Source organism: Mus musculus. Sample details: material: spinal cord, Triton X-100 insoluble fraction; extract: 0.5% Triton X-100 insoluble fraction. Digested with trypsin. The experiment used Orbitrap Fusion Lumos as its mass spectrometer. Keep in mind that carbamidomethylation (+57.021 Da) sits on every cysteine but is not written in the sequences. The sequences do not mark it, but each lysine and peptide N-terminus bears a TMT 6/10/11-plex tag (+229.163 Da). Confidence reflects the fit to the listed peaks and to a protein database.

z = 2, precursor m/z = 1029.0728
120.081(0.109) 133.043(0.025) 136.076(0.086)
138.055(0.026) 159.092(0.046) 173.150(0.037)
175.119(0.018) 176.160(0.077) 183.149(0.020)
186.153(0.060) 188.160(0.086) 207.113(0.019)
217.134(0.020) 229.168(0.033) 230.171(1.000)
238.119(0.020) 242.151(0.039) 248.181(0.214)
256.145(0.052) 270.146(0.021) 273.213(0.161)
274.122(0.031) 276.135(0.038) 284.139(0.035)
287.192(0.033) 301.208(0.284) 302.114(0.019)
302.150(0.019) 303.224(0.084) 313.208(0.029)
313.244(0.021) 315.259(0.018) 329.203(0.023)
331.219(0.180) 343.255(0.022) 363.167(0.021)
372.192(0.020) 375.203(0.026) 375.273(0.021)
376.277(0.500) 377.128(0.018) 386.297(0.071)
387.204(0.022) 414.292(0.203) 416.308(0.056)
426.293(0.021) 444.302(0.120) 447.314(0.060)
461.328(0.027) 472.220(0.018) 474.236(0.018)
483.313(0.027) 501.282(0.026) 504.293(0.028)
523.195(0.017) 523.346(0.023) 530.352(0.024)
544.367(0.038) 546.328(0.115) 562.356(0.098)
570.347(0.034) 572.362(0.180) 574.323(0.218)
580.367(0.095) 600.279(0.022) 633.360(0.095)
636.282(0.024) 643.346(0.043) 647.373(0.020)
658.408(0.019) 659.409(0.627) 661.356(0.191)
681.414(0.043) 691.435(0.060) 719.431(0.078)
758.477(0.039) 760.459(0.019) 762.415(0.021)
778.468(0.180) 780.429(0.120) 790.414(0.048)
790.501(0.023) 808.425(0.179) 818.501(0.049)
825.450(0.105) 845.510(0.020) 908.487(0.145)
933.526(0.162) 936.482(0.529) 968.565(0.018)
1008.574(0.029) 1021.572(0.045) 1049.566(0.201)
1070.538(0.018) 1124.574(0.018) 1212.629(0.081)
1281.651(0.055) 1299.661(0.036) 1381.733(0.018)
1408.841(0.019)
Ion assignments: 120.08 Imm-F; 133.04 Imm-C(cam); 136.08 Imm-Y; 159.09 Imm-W; 230.17 cleaved tag; 242.15 internal QI; 256.15 internal PW-28; 273.21 a1; 274.12 internal LC; 276.14 internal FQ; 284.14 internal PW; 301.21 b1; 363.17 internal SFQ; 376.28 y1; 386.30 a2; 414.29 b2; 523.20 internal CSFQ; 546.33 a3; 562.36 y2; 574.32 b3; 633.36 a4; 643.35 b4-18; 659.41 y3; 661.36 b4; 758.48 y4; 780.43 a5; 790.41 b5-18; 808.43 b5; 845.51 y5; 908.49 a6; 936.48 b6; 1008.57 y6; 1021.57 a7; 1049.57 b7; 1212.63 b8; 1281.65 b9-18; 1299.66 b9
Best candidate: ALCSFQIYSVPWK (confident)
Modified residues: only the fixed ones
Calculated mass: 2056.1221 Da
Precursor error: +4.3 ppm
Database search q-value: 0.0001
Source protein: Cystatin-C (Cst3, P21460)
Location: 115-127
Taxon: Mus musculus
Stretches of unproven order: none
Probably mixed in: TIQFVDWCPTGFK/2 at m/z 1029.05, with 444.30 b2; 523.35 y2; 572.36 b3; 580.37 y3; 681.41 y4; 719.43 b4; 778.47 y5; 818.50 b5; 933.53 b6; 1124.57 y7